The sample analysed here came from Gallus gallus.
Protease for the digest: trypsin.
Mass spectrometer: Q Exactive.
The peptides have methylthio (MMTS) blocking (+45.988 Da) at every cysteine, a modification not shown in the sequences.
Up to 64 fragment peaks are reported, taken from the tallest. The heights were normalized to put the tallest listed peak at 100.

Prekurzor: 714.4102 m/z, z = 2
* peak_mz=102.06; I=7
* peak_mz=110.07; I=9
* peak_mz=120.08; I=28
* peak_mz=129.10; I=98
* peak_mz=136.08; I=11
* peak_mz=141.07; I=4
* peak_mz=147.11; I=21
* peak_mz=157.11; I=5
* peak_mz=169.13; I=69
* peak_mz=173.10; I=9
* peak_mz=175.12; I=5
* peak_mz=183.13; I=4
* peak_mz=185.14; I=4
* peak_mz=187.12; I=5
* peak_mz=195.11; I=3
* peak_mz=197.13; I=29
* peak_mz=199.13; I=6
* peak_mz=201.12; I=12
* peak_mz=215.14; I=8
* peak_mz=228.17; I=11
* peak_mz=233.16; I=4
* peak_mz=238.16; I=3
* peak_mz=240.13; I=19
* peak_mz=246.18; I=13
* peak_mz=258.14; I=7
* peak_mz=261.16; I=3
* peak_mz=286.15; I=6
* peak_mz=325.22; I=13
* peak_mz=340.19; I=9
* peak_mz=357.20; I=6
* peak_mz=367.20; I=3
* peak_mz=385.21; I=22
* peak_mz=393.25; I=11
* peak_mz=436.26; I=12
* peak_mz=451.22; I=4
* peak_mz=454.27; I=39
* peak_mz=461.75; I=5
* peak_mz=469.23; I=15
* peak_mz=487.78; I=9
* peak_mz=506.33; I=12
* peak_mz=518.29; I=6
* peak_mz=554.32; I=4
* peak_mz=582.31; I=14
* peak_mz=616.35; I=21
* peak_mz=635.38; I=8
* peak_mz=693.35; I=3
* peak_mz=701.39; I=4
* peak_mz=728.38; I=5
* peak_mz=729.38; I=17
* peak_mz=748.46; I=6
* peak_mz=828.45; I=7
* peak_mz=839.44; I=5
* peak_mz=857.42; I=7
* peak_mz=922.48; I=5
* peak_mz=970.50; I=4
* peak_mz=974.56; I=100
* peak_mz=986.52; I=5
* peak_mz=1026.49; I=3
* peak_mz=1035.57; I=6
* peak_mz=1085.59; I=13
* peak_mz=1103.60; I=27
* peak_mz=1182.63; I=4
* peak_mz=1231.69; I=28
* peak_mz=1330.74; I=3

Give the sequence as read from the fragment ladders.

With m/z 714.4102 and charge 2+, the precursor has a neutral mass of 1426.806 Da.

With water plus a proton (19.018) as the starting point, the y ladder from the C-terminus reads:
y1 147.11: +128.09 = K
y2 246.18: +99.07 = V
y3 393.25: +147.07 = F
y4 506.33: +113.08 = L/I
y5 635.38: +129.05 = E
y6 748.46: +113.08 = L/I
y8 974.56: +226.10 = a gap that fits E + P (order open)
y9 1103.60: +129.04 = E
y10 1231.69: +128.09 = K
Step from the final y ion to the whole peptide (MH+): 196.12 = a gap that fits P + V (order open)

From the N-terminus, the b series, with one proton (1.007) as its origin:
b2 197.13: +196.12 = a gap that fits P + V (order open)
b4 454.27: +257.14 = a gap that fits E + K, or R + T (order open)
b ion 922.48: +468.21 = a gap, not read here
b ion 1035.57: +113.09 = L/I
b ion 1182.63: +147.06 = F
Last b ion to whole peptide (MH+, less water): 227.17 = a gap that fits K + V (order open)

Combined: [196.12]KE[226.10]LELFVK. These steps give only the mass of each gap. Any L could be I.

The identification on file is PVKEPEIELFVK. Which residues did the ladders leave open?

196.12: PV, 196.121 by calculation
226.10: PE, 226.095 by calculation
Its calculated mass is 1426.807 Da, and the precursor gives 1426.806.

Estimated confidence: confident
What each peak is:
102.06 immonium E
120.08 immonium F
129.10 y1-H2O
147.11 y1
169.13 a2
197.13 b2
233.16 internal LF-CO
240.13 internal KE-H2O
246.18 y2
258.14 internal KE
261.16 internal LF
340.19 internal PEI
393.25 y3
436.26 b4-H2O
454.27 b4
461.75 b8^2+
469.23 internal EPEI
487.78 y8^2+
506.33 y4
518.29 b9^2+
582.31 internal PEIEL
616.35 y10^2+
635.38 y5
729.38 internal PEIELF
748.46 y6
922.48 b8
974.56 y8
1035.57 b9
1085.59 y9-H2O
1103.60 y9
1182.63 b10
1231.69 y10